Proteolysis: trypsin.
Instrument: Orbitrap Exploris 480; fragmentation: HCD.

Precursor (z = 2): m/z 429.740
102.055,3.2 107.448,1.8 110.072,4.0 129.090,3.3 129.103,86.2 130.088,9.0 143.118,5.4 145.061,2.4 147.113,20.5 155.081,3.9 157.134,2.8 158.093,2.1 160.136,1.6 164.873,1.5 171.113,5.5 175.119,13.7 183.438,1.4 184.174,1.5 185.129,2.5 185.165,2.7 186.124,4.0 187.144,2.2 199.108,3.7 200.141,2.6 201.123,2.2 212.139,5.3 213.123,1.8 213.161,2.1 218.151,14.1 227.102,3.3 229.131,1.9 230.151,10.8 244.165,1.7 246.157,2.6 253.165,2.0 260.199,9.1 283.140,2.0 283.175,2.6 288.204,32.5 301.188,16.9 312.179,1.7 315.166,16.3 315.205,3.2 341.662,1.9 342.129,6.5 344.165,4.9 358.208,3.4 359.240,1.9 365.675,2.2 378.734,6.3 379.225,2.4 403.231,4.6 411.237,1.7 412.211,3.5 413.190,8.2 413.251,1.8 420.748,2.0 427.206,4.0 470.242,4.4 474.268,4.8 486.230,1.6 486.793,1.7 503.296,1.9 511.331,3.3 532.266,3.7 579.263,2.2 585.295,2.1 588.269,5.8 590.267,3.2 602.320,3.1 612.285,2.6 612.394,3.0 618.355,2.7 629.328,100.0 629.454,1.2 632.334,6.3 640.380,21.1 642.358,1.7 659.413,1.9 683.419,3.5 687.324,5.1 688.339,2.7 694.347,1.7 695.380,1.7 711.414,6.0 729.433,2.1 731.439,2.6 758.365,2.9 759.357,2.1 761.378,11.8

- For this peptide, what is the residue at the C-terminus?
  Arginine, symbol R.

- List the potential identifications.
  1. TKPEDIR (prob. 95%)

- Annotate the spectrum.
  629.328 -> y5, 288.204 -> y2, 315.166 -> y5(2+), 175.119 -> y1, 230.151 -> b2, 342.129 -> PED internal, 212.139 -> b2-18, 403.231 -> y3, 102.055 -> immonium E, 158.093 -> y1-17, 213.123 -> b2-17

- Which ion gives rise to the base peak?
  m/z 629.328 represents y5, namely the last 5 residues (PEDIR), charge 1+.

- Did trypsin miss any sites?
  None present.

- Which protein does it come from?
  Zinc resistance-associated protein homolog (DVU_3384, Q725P0, Nitratidesulfovibrio vulgaris), residues 90 to 96.

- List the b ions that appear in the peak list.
  b2.